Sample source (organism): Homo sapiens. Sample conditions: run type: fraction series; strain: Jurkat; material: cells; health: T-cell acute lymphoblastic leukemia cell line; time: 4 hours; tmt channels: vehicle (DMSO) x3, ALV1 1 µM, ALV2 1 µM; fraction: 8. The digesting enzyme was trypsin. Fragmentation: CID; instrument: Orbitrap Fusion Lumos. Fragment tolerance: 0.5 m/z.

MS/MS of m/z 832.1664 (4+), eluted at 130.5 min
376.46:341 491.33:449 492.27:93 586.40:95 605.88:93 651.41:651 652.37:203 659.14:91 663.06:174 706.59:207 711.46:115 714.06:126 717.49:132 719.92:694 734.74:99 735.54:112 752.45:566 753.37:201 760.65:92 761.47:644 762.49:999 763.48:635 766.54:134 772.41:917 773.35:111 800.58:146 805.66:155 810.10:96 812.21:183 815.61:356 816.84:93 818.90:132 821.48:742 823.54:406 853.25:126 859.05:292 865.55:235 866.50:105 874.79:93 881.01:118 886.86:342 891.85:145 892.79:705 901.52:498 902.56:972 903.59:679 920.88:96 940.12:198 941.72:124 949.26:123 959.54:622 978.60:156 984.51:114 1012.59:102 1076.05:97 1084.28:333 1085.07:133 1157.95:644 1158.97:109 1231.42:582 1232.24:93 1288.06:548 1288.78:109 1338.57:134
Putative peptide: [+229.1629]-HTGPGLLSM[+15.9949]ANSGPNTNGSQFFLTC[+57.0215]DK[+229.1629]
Match probability: 99%
Calculated mass: 3324.6273 Da | Error: +2.8 ppm | Share of listed intensity explained: 31% | Backbone bonds with an ion: 11 of 26 | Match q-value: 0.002 | Protein match: Peptidyl-prolyl cis-trans isomerase E (PPIE, Q9UNP9)
Explained peaks: 376.46: y1+; 491.33: y2+; 492.27: y2+ M+1; 605.88: b10++; 651.41: y3+; 652.37: y3+ M+1; 663.06: b11++; 706.59: b12++; 752.45: y4+; 753.37: y4+ M+1; 865.55: y5+; 866.50: y5+ M+1; 881.01: y13++; 1012.59: y6+; 1084.28: b20++; 1157.95: b21++; 1231.42: b22++; 1288.06: b23++; 1338.57: b24++